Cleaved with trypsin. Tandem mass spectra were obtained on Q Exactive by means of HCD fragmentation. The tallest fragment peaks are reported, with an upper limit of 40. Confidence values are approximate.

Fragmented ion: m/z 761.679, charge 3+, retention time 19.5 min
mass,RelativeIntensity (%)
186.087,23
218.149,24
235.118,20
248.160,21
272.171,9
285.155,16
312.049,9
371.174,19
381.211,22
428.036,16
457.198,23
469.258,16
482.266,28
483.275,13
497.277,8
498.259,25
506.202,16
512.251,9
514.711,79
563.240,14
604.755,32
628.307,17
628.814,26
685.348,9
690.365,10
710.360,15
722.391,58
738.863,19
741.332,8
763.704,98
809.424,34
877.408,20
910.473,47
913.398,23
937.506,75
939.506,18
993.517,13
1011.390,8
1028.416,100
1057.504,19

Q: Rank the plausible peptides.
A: RFGHNEGDDPTM(ox)TSPLMYAK
Confidence: confident

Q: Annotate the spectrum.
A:
b9+ 1028.416
b9++ 514.711
y6+ 722.391
y8+ 910.473
y7+ 809.424
b11-H2O++ 604.755
y11++ M+1 628.814
b4+ 498.259
y2+ 218.149
b8++ 457.198
b8+ 913.398
y3+ 381.211
y9+ 1057.504
b6++ 371.174
y11++ 628.307
b9-NH3++ 506.202
b10++ 563.240
y4+ 512.251
b6+ 741.332
b9-NH3+ 1011.390